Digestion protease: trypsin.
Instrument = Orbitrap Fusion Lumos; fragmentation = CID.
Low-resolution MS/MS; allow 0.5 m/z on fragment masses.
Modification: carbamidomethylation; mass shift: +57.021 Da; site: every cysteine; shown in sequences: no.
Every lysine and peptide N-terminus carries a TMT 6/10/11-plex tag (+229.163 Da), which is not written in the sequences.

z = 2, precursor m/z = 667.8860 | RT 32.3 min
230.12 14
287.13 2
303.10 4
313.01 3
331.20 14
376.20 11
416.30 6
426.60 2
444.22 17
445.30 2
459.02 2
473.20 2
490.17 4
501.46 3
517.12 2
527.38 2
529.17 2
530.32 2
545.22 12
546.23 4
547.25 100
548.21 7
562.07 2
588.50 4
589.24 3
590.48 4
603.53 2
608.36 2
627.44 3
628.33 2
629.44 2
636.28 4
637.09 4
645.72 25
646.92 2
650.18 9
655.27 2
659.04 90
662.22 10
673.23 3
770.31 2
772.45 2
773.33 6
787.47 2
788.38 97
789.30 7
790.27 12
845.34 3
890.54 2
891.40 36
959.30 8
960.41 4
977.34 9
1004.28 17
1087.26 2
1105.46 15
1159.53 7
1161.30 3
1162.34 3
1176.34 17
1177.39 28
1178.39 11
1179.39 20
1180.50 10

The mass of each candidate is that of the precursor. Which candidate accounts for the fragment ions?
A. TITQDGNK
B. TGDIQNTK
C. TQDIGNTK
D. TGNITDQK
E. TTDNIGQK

A, namely TITQDGNK.

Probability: 99%
Fragment matches: y1+ (376.20), y2+ (490.17), y3+ (547.25), y4+ (662.22), y5+ (790.27), y6+ (891.40), y7+ (1004.28), b1+ (331.20), b2+ (444.22), b3+ (545.22), b4+ (673.23), b5+ (788.38), b6+ (845.34), b7+ (959.30), y2-NH3+ (473.20), y3-H2O+ (529.17), y5-H2O+ (772.45), y5-NH3+ (773.33), b3-H2O+ (527.38), b4-H2O+ (655.27), b5-H2O+ (770.31), a1+ (303.10), a2+ (416.30), p-H2O++ (659.04), b2+ isotope (445.30), b3+ isotope (546.23), y3+ isotope (548.21), b5+ isotope (789.30), b7+ isotope (960.41)